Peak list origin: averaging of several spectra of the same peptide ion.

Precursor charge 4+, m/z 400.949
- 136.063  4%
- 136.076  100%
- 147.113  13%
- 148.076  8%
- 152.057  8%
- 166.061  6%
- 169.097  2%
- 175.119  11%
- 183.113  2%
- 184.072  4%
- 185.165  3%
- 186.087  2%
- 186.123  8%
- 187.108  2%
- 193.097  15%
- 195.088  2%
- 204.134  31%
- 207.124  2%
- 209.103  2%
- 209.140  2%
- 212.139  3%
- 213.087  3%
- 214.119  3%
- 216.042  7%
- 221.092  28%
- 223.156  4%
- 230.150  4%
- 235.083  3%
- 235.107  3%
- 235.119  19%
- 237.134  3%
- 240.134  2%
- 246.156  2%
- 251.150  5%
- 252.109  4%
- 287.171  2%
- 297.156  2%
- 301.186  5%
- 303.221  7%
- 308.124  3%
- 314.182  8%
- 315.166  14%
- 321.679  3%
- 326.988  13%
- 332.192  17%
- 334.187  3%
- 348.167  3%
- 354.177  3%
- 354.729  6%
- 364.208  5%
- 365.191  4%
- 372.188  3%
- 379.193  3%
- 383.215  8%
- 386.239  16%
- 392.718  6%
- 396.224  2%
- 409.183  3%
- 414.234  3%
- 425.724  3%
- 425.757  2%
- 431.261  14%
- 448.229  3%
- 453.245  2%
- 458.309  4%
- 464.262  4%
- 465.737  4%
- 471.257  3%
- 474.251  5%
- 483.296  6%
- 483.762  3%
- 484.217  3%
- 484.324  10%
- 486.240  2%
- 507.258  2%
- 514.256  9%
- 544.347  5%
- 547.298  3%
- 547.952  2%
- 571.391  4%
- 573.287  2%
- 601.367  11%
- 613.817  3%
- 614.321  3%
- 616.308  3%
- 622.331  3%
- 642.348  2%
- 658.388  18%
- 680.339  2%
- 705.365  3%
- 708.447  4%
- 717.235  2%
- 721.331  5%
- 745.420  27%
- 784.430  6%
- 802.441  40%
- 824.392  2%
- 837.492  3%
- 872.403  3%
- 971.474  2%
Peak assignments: imm. Y at 136.076, y1 at 147.113, y2-H2O at 186.123, y2-NH3 at 187.108, y2 at 204.134, b2 at 213.087, y6++ at 301.186, y3-H2O at 314.182, y3-NH3 at 315.166, y3 at 332.192, y8-H3PO4++ at 364.208, y14++++ at 372.188, y9-H3PO4++ at 392.718, y4-NH3 at 414.234, y4 at 431.261, y10-H3PO4++ at 474.251, y5 at 544.347, y6 at 601.367, y7 at 658.388, y9-H3PO4 at 784.430
Sequence: DPSKKYGS(+79.97)GGLVQGK
Confidence: 50%
Alternatives: DPS(+79.97)KKYGSGGLVQGK, 35%; DPSKKY(+79.97)GSGGLVQGK, 10%
Too few site-determining ions to place the modification firmly.
Protein match: NADPH:quinone oxidoreductase MdaB (mdaB, P0AEY5)
Residues: 103-117
Taxon: Escherichia coli

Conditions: organism=Escherichia coli. How were the ions fragmented? By HCD.